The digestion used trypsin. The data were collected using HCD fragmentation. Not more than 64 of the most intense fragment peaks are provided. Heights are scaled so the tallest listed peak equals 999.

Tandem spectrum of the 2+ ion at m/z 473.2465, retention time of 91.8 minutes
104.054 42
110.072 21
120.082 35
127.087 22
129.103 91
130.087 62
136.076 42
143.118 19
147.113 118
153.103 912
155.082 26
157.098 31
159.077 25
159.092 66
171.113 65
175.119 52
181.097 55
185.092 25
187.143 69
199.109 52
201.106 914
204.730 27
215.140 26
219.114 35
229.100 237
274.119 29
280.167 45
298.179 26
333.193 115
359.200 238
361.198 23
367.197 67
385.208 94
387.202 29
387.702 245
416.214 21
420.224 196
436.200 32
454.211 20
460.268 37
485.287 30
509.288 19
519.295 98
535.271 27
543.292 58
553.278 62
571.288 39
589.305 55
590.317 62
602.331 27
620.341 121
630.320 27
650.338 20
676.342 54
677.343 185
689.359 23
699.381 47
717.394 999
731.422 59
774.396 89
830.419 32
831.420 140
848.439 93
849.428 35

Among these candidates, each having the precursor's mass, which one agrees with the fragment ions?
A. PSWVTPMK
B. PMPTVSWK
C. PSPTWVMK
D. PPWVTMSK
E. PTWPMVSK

PMPTVSWK, candidate B.

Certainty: high
Interpreted peaks: 104.054 immonium M, 129.103 y1-H2O, 130.087 y1-NH3, 147.113 y1, 159.092 immonium W, 171.113 internal PT-CO, 181.097 internal PT-H2O, 199.109 internal PT, 201.106 a2, 229.100 b2, 274.119 internal SW, 280.167 internal PTV-H2O, 298.179 internal PTV, 333.193 y2, 359.200 y6 2+, 385.208 internal PTVS, 416.214 y7-NH3 2+, 420.224 y3, 519.295 y4, 571.288 internal PTVSW, 602.331 y5-H2O, 620.341 y5, 699.381 y6-H2O, 717.394 y6, 830.419 y7-H2O, 831.420 y7-NH3, 848.439 y7